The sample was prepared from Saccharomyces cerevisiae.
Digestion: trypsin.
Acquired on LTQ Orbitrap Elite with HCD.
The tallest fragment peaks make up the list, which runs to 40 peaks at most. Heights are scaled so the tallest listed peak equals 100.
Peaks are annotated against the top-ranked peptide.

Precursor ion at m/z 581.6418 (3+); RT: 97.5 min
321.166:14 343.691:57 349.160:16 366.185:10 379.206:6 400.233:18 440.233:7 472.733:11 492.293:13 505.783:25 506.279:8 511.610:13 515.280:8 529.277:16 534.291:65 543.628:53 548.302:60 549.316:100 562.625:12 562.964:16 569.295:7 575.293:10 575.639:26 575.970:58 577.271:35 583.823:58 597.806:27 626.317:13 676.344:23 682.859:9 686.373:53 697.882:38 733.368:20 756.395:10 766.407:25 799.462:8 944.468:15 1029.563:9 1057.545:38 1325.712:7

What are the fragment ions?
379.206 = y3 | 492.293 = y4 | 549.316 = y5 | 686.373 = y6 | 343.691 = y6^2 | 799.462 = y7 | 400.233 = y7^2 | 505.783 = y9^2 | 534.291 = y10^2 | 583.823 = y11^2 | 697.882 = y12^2 | 766.407 = y13^2 | 543.628 = y14^3 | 349.160 = b4 | 577.271 = b5 | 676.344 = b6 | 733.368 = b7 | 944.468 = b9 | 472.733 = b9^2 | 1057.545 = b10 | 529.277 = b10^2 | 597.806 = b11^2 | 626.317 = b12^2 | 682.859 = b13^2 | 756.395 = b14^2 | 321.166 = a4 | 575.639 = precursor-18^3 | 575.970 = precursor-17^3

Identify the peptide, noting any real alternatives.
GGPHK(+100.02)VGPNLHGIFGR
Match confidence: 99%